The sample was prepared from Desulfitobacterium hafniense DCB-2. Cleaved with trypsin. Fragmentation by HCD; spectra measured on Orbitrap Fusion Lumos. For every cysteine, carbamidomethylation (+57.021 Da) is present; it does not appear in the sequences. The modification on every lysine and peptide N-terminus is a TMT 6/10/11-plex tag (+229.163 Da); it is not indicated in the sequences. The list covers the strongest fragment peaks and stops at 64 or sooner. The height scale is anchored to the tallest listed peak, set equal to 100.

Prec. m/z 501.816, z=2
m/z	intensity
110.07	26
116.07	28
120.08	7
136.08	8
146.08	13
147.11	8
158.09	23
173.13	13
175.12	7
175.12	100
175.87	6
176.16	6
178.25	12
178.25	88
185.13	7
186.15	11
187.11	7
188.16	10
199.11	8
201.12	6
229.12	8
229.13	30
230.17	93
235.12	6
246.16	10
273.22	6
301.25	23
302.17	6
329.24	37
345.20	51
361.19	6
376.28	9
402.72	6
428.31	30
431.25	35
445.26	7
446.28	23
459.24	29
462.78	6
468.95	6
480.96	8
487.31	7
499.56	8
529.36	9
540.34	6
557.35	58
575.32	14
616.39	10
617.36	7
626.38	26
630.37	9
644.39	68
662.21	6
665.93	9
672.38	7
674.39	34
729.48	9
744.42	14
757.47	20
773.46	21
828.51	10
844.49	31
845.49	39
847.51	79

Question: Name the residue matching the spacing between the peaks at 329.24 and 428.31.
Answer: The residue mass of valine (V) is 99.07, which matches the gap of 99.07.

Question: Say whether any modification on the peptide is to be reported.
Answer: The answer is no.

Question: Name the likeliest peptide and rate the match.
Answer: VVESIAR
Certainty: high

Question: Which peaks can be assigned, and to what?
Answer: 175.12 (y1), 230.17 (whole tag), 644.39 (b4), 557.35 (b3), 329.24 (b1), 674.39 (y6), 428.31 (b2), 229.13 (y2-NH3), 626.38 (b4-H2O), 446.28 (y4), 158.09 (y1-NH3), 301.25 (a1), 757.47 (b5), 575.32 (y5), 246.16 (y2), 616.39 (a4), 828.51 (b6), 529.36 (a3), 729.48 (a5)

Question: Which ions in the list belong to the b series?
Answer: b1, b2, b3, b4, b5 and b6.

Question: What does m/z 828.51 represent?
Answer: Assignment for m/z 828.51: b6, i.e. the first 6 residues (VVESIA), charge 1+.